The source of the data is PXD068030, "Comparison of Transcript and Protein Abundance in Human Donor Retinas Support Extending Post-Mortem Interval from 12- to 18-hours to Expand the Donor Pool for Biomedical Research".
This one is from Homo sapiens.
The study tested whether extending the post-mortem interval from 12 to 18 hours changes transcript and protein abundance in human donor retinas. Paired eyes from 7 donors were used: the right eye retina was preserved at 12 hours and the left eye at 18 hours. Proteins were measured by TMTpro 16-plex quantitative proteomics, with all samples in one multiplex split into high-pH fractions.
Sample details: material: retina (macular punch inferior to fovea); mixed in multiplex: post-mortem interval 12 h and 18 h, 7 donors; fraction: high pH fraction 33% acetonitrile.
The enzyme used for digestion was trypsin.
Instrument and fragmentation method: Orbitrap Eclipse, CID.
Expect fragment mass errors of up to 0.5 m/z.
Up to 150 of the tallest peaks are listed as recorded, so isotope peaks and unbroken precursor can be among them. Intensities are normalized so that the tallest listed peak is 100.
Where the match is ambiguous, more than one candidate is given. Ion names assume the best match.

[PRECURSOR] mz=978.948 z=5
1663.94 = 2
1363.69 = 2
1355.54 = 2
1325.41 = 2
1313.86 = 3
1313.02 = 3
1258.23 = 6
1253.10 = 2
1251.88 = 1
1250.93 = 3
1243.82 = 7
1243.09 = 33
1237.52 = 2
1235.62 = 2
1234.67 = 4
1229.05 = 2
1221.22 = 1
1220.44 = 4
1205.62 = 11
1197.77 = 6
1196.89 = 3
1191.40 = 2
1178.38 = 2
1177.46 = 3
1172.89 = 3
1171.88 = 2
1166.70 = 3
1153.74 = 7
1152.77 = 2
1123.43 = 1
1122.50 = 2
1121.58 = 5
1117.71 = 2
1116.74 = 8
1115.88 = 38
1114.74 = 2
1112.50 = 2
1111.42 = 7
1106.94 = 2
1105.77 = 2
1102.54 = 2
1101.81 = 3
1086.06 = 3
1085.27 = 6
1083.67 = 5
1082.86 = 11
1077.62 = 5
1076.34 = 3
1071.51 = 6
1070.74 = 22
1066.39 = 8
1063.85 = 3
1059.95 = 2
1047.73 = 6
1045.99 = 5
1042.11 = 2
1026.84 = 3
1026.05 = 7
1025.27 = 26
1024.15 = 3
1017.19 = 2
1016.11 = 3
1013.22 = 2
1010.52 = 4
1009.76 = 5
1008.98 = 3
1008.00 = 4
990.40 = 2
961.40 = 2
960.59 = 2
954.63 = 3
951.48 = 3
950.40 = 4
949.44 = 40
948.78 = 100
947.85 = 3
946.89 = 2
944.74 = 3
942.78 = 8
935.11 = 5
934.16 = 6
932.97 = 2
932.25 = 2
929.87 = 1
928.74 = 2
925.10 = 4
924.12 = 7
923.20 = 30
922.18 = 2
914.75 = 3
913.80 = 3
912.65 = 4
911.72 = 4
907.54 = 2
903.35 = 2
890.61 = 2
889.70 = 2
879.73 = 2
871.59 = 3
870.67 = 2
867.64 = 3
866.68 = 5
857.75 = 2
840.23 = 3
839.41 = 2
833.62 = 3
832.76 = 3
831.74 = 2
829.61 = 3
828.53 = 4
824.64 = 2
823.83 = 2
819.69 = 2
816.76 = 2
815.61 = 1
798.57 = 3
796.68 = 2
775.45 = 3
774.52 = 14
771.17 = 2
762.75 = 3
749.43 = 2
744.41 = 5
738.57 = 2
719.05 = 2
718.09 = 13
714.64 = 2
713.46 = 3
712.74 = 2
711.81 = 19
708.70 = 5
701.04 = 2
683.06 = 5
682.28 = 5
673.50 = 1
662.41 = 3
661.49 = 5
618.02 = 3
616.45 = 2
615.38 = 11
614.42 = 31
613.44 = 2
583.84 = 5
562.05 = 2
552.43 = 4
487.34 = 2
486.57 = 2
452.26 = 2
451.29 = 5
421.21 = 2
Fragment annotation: y1 at 451.29, y2 at 614.42, y3 at 713.46, y4 at 828.53, y7 at 1166.70, b9 at 1121.58, b10 at 1234.67, b12(2+) at 718.09, b13(2+) at 774.52, b17(2+) at 1025.27, b25(3+) at 1082.86, y2 iso1 at 615.38, y4 iso1 at 829.61, b9 iso1 at 1122.50, b10 iso1 at 1235.62
ID: [TMTpro]-DGNASGTTLLEALDC[Carbamidomethyl]ILPPTRPTDK[TMTpro]PLRLPLQDVYK[TMTpro]
Confidence: probable
Modified residues: a TMTpro tag on the N-terminus, carbamidomethylation on C15, a TMTpro tag on K25 and a TMTpro tag on K36 | Chemical formula: C199[13C]21H364N50[15N]6O65S | Monoisotopic mass: 4889.7146 Da | Matched intensity: 17%